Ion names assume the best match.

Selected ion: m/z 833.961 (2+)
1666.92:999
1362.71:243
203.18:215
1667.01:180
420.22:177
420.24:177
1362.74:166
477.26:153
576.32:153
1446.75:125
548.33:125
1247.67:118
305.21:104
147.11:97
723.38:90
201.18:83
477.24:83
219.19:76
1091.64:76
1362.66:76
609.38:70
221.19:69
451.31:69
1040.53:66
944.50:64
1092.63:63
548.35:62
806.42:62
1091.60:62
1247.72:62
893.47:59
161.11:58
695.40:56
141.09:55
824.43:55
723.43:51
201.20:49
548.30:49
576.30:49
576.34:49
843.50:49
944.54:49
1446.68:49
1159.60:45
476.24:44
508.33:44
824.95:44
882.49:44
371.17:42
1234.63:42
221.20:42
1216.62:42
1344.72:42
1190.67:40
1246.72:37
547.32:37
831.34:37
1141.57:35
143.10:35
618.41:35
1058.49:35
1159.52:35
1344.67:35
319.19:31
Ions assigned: y1 = 451.31, y2 = 508.33, y3 = 609.38, y5 = 843.50, y6 = 944.54, y7 = 1091.60, y8 = 1190.67, y9 = 1247.72, b1 = 420.24, b2 = 477.26, b3 = 576.32, b4 = 723.38, b5 = 824.43, b8 = 1159.60, b9 = 1216.62, b5-18 = 806.42, b6-18 = 893.47, b7-18 = 1040.53, b8-18 = 1141.57, a3 = 548.33, a4 = 695.40, p-18^2 = 824.95, p = 1666.92, whole tag = 305.21
Putative IDs:
- [+304.2054]-DGVFTSFTGK[+304.2054], almost certain
Organism: Thermococcus eurythermalis; Neutral mass: 1665.907 Da

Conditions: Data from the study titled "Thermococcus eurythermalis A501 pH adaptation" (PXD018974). The sample comes from Thermococcus eurythermalis. Conditions of this sample: strain: A501; material: cells; medium: Thermococcales rich medium; time: mid-exponential phase; mixed conditions: pH 4, pH 7 (control), pH 9; genome: CP008887-CP008888. Cleavage enzyme: trypsin. Measurements were performed with TripleTOF 5600 as the instrument.